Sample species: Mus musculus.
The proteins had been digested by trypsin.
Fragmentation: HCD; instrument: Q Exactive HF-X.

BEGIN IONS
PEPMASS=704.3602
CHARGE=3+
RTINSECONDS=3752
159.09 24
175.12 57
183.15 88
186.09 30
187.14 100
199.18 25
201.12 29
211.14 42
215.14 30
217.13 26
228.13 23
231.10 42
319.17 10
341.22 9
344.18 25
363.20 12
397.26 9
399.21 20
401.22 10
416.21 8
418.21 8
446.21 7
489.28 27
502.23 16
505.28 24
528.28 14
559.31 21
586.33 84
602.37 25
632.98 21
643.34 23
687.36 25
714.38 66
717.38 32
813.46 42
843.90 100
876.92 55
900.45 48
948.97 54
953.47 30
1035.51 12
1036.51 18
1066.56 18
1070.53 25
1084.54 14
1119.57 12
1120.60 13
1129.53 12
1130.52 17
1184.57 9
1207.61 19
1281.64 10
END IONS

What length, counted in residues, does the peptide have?
Number of residues: 19.

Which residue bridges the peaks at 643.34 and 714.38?
Taking the difference yields 71.04, in agreement with alanine (A), residue mass 71.04.

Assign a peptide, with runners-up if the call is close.
TLPLSGSTFHDQIAMLSHR (99%)

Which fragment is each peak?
[(175.12, "y1"), (399.21, "y3"), (643.34, "y5"), (714.38, "y6"), (1070.53, "y9"), (1207.61, "y10"), (843.90, "y15^2"), (948.97, "y17^2"), (632.98, "y17^3"), (215.14, "b2"), (900.45, "b17^2"), (187.14, "a2")]